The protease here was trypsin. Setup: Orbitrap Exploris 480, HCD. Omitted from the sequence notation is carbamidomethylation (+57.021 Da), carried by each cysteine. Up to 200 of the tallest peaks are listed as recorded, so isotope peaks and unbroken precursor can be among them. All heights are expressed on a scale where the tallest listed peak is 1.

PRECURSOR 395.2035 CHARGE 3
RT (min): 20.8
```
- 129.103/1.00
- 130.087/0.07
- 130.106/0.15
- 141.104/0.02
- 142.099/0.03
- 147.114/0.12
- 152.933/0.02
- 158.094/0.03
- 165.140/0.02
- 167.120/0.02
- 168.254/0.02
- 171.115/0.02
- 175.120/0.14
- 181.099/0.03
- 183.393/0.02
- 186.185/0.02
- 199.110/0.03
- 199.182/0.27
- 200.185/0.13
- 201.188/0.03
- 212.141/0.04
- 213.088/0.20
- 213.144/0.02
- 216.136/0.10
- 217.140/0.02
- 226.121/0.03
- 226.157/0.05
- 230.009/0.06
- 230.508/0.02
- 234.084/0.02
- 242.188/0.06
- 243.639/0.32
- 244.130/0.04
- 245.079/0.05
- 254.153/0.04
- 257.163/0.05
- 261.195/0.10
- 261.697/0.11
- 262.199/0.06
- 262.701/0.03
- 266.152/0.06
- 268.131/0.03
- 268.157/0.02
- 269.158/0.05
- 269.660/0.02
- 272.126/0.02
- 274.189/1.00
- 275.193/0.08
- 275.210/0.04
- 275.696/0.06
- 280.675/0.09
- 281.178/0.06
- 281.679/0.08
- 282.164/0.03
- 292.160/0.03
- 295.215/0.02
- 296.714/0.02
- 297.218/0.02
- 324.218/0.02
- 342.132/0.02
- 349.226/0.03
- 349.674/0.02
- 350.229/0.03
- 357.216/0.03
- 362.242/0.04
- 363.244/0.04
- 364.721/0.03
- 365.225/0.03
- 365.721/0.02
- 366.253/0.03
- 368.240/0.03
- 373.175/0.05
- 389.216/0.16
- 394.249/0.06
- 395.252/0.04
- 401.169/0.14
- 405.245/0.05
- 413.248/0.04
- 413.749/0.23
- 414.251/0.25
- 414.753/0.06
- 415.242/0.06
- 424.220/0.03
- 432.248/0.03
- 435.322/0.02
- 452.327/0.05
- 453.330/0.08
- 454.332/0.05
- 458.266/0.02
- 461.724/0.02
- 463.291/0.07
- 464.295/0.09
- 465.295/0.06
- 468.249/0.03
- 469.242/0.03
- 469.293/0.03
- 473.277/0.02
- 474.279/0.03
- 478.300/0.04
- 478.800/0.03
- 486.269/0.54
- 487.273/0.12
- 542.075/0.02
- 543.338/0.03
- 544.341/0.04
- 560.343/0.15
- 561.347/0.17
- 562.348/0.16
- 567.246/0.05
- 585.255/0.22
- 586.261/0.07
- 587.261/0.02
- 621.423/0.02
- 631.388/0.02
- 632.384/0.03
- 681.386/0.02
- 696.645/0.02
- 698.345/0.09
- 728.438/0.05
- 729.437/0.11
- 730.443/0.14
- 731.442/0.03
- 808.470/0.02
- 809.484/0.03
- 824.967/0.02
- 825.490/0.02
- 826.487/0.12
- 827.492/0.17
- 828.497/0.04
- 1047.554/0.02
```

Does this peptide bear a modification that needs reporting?
No, none to report.

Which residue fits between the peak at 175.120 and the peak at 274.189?
The difference is 99.069, which corresponds to valine (V), residue mass 99.068.

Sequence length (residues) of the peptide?
Number of residues: 10.

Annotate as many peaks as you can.
175.120 = y1 +R | 274.189 = y2 +V | 389.216 = y3 +D | 486.269 = y4 +P | 243.639 = y4++ | 242.188 = b2 +IK | 357.216 = b3 +D | 292.160 = b5++ +EP | 698.345 = b6 +D | 349.674 = b6++ | 158.094 = y1-NH3 | 257.163 = y2-NH3 | 469.242 = y4-NH3 | 468.249 = b4-H2O | 342.132 = int(DEP) | 373.175 = int(KDE) | 275.193 = y2 13C | 487.273 = y4 13C

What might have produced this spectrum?
IKDEPDPDVR - 0.99

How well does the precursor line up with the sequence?
The m/z should be 395.2033 in theory, so the error is +0.5 ppm.

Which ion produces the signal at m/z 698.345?
m/z 698.345 is due to b6, that is, the first 6 residues (IKDEPD), charge 1+.

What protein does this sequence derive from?
Histone deacetylase (LOC113503209, A0A7E5WJI4), residues 391 to 400.